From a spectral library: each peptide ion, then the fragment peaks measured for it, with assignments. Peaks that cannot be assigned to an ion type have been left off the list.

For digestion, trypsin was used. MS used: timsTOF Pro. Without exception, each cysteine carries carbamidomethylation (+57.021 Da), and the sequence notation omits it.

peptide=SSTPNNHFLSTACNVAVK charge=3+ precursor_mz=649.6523
326.15 12 internal-PNN
416.29 7 y4
530.33 20 y5
610.27 32 internal-PNNHF
690.36 30 y6
722.36 23 y13-NH3++
761.40 46 y7
779.38 10 y14-NH3++
862.44 14 y8
949.48 66 y9
1062.55 13 y10
1209.62 12 y11
1210.63 12 y11 isotope
1346.69 11 y12
1460.74 18 y13
1671.83 100 y15
1772.88 24 y16
Match confidence: 99%

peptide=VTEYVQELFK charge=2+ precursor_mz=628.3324
371.19 24 internal-QEL
394.16 18 internal-TEY
407.26 15 y3
470.26 15 internal-VQEL
493.23 15 b4
518.26 34 internal-QELF
520.24 32 internal-EYVQ
536.31 15 y4
646.36 10 y5-H2O
647.33 12 y5-NH3
664.37 52 y5
763.43 91 y6
926.49 100 y7
1037.52 11 y8-H2O
1055.54 76 y8
1138.57 16 y9-H2O
1156.60 10 y9
Match confidence: 99%

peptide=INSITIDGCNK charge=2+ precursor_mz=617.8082
297.16 25 b3-H2O
298.14 4 b3-NH3
333.09 8 internal-DGC
478.21 17 y4
495.24 6 y9-H2O++
511.28 8 b5-H2O
576.20 5 y5-NH3
593.23 36 y5
608.81 5 precursor-H2O++
609.30 6 precursor-NH3++
706.32 11 y6
807.36 100 y7
920.45 15 y8
990.47 9 y9-NH3
1007.48 30 y9
1121.53 24 y10
Match confidence: 99%